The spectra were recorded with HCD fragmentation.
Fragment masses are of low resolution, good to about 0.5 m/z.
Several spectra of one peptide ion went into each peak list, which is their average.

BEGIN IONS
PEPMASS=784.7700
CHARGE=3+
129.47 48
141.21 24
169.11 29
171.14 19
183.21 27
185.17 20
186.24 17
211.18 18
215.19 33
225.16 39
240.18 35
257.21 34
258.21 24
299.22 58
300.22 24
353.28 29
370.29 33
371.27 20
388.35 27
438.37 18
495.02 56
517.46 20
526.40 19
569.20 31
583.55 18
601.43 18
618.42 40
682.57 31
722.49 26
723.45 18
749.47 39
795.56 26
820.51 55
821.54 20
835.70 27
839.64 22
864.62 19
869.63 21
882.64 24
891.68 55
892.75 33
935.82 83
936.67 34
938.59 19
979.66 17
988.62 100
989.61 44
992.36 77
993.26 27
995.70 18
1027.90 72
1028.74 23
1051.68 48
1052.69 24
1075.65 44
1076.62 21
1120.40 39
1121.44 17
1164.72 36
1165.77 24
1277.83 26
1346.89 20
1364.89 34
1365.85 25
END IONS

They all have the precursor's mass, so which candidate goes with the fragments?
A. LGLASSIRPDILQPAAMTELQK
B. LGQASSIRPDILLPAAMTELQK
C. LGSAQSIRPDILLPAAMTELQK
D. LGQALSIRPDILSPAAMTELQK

Option D.

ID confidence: 0.99
Identified fragments: [(388.35, "y3"), (517.46, "y4"), (618.42, "y5"), (749.47, "y6"), (820.51, "y7"), (891.68, "y8"), (988.62, "y9"), (495.02, "y9^2"), (1075.65, "y10"), (835.70, "y15^2"), (935.82, "y17^2"), (992.36, "y18^2"), (1027.90, "y19^2"), (1120.40, "y21^2"), (171.14, "b2"), (299.22, "b3"), (370.29, "b4"), (839.64, "b8"), (1051.68, "b10"), (526.40, "b10^2"), (1164.72, "b11"), (1277.83, "b12"), (1364.89, "b13"), (257.21, "y2-H2O"), (601.43, "y5-NH3"), (353.28, "b4-NH3"), (1346.89, "b13-H2O"), (892.75, "y8 13C"), (989.61, "y9 13C"), (1052.69, "b10 13C"), (1076.62, "y10 13C"), (1165.77, "b11 13C"), (1365.85, "b13 13C")]